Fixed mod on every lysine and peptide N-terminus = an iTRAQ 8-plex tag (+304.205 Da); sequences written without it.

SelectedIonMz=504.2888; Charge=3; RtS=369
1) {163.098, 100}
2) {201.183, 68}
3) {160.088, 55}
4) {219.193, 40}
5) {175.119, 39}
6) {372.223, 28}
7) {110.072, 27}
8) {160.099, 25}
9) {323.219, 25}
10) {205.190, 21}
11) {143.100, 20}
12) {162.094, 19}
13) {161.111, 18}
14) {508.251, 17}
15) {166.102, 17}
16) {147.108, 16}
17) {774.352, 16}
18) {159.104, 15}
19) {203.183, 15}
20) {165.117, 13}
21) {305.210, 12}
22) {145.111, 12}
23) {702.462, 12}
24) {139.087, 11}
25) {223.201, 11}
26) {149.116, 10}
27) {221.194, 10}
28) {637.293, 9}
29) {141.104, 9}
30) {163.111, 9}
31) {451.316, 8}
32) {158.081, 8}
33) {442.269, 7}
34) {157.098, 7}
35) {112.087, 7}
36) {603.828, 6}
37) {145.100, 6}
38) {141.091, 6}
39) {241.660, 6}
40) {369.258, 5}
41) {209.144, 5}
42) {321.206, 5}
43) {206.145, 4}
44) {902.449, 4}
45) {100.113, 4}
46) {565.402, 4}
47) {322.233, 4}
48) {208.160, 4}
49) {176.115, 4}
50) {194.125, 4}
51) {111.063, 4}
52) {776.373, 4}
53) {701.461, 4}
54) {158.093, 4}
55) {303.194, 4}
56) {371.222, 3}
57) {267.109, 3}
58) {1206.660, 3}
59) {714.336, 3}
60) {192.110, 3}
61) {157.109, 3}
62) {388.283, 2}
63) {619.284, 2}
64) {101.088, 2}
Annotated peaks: 175.119 is y1 +R | 508.251 is y4 +GFE | 637.293 is y5 +E | 774.352 is y6 +H | 369.258 is b1 2+ +K | 157.109 is y1-H2O | 158.093 is y1-NH3 | 619.284 is y5-H2O | 110.072 is imm H | 112.087 is imm R-NH3 | 305.210 is cleaved tag
Proposed peptide: KHEGFER
Confidence: 90%
Modifications: only the fixed ones
Elemental formula: C53[13C]14H107N19[15N]2O18
Error: -4.5 ppm
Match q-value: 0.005
Protein's organism: Acanthochromis polyacanthus

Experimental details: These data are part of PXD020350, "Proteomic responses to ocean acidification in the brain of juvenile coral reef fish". Species of origin: Acanthochromis polyacanthus. The study examines how elevated CO2 (short-term, long-term developmental and inter-generational exposure) affects the brain proteome of 5-week-old juvenile spiny damselfish whose parents were either behaviourally sensitive or tolerant to elevated CO2. Pools of three brains per treatment and parental phenotype were labelled with iTRAQ 8-plex, giving two experiments (two family lines) each mixing four CO2 treatments for two parental phenotypes. Sample conditions: material: whole brain; time: juvenile, 5 weeks old; extract: protein, tryptic peptides, SCX fractionated; mixed channels: control and elevated CO2 (short-term, long-term, inter-generational) for sensitive and tolerant parental phenotypes. Digestion: trypsin. Source instrument: Q Exactive HF.